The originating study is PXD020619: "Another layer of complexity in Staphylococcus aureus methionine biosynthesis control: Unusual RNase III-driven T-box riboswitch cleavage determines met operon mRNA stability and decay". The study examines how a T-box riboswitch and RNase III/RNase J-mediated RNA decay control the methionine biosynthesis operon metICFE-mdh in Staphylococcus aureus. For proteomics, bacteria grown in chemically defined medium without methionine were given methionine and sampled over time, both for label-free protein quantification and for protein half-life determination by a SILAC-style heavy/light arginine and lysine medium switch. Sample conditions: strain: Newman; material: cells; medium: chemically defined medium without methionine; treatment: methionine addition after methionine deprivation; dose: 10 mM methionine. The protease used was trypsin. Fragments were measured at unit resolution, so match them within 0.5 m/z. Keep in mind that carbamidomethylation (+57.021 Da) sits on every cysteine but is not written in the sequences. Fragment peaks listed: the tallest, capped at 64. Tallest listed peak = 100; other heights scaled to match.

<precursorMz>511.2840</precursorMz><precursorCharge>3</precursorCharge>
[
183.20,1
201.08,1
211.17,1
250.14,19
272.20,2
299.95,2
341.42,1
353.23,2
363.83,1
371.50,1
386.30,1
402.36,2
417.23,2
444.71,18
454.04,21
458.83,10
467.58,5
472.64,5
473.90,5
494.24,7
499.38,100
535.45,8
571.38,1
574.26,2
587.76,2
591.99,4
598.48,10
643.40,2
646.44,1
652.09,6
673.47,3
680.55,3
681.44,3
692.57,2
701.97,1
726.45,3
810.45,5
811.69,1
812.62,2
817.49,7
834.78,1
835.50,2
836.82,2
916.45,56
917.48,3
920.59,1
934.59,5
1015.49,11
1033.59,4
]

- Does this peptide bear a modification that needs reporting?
  No, none.

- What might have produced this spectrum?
  #1 EGYLEKDVVPIAAK (0.99)

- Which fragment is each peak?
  [(250.14, "y5++"), (272.20, "y3-NH3"), (299.95, "y6++"), (402.36, "y4"), (458.83, "b8-H2O++"), (499.38, "y5"), (535.45, "y10++"), (574.26, "b5-H2O"), (591.99, "y11++"), (598.48, "y6"), (673.47, "y12++"), (680.55, "y7-NH3"), (817.49, "b7-H2O"), (916.45, "b8-H2O"), (934.59, "b8"), (1015.49, "b9-H2O"), (1033.59, "b9")]

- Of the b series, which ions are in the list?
  b8 and b9.

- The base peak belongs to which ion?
  You are looking at y5 at m/z 499.38, which corresponds to the last 5 residues (PIAAK), charge 1+.